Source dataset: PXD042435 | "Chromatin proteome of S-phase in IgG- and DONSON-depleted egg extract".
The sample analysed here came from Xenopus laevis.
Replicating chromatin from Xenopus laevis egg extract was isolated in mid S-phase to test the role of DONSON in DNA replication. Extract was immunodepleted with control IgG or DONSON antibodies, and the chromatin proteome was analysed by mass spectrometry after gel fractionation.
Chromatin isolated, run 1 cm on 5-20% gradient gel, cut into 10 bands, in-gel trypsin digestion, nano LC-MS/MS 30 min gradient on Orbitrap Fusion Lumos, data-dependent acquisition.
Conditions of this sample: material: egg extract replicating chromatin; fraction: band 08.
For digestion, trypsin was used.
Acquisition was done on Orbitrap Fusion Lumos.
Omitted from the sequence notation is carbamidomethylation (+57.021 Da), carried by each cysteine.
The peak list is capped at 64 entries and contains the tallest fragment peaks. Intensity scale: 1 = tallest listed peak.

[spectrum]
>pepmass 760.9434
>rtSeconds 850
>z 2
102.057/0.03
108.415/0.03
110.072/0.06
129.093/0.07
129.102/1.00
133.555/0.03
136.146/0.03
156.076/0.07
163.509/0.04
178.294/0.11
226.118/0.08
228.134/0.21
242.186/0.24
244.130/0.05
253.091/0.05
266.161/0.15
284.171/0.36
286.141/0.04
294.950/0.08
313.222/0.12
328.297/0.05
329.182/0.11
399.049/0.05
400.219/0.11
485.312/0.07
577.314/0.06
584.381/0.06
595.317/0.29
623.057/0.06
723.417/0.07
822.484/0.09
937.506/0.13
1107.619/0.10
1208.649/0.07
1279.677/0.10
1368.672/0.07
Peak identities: 110.072 imm H | 129.102 y1-H2O | 226.118 int ATA-H2O | 242.186 b2 | 244.130 int ATA | 253.091 int DH | 266.161 y2-H2O | 284.171 y2 | 286.141 int AVD | 313.222 b3 | 485.312 b5 | 577.314 y5-H2O | 584.381 b6 | 595.317 y5 | 723.417 y6 | 822.484 y7 | 937.506 y8 | 1107.619 y10 | 1208.649 y11 | 1279.677 y12
Peptide: IKATAVDVKPVDHK
Chance of being right: 99%
Alternatives: none
PTMs: none; Elemental formula: C68H117N19O20; Error: +0.0 ppm; Cleavages seen: 9 of 13; Stretches of unproven order: I1-K2, P10-D12, H13-K14